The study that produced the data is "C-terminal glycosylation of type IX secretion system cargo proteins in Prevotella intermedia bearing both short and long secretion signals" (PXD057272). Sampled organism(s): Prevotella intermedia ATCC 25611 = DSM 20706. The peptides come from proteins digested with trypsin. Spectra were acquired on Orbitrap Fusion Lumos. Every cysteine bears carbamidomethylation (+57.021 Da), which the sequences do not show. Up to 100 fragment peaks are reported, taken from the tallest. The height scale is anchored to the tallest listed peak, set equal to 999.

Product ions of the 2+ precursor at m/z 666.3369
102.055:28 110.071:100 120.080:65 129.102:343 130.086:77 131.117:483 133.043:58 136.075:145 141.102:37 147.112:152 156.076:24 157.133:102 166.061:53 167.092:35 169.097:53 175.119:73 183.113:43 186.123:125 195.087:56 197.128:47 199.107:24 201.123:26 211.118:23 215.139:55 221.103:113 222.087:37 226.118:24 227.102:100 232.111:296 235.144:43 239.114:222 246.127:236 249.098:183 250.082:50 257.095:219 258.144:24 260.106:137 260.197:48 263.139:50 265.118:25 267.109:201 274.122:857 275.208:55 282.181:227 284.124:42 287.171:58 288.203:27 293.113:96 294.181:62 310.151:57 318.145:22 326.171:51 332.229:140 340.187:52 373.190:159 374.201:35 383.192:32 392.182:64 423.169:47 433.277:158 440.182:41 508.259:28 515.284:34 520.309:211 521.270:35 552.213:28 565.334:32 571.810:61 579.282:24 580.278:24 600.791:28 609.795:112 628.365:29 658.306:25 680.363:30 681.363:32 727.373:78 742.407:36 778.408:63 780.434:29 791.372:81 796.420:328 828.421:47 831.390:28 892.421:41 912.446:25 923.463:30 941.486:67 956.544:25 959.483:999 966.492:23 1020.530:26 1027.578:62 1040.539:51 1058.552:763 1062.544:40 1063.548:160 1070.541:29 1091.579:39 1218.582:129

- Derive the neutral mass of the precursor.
  It comes to 1330.659 Da, via (m/z − 1.00728) × 2.

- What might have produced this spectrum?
  LCVYEFSTGKK
Confidence: secure
Could also be: none in contention

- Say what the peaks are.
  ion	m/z
imm(E)	102.055
imm(F)	120.080
y1-H2O+	129.102
y1-NH3+	130.086
imm(C(cam))	133.043
imm(Y)	136.075
y1+	147.112
internal GK	186.123
internal CV-CO	232.111
internal VY-CO	235.144
a2+	246.127
internal CV	260.106
internal VY	263.139
internal YE-CO	265.118
b2+	274.122
y2+	275.208
internal TGK	287.171
internal YE	293.113
y3+	332.229
b3+	373.190
internal STGK	374.201
internal VYE	392.182
internal CVY	423.169
y4+	433.277
internal YEF	440.182
y5+	520.309
y9-NH3++	521.270
internal CVYE	552.213
y10-H2O++	600.791
y10++	609.795
y7-H2O+	778.408
y7+	796.420
y8+	959.483
y9-H2O+	1040.539
y9+	1058.552
y10+	1218.582

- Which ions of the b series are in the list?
  b2 and b3.

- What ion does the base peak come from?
  Peak m/z 959.483 -> y8+: the last 8 residues (YEFSTGKK), charge 1+.

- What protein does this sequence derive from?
  Prolyl oligopeptidase family protein (PI172_0902, A0AAD1F6W9), residues 338 to 348 (shared; other genes: 13).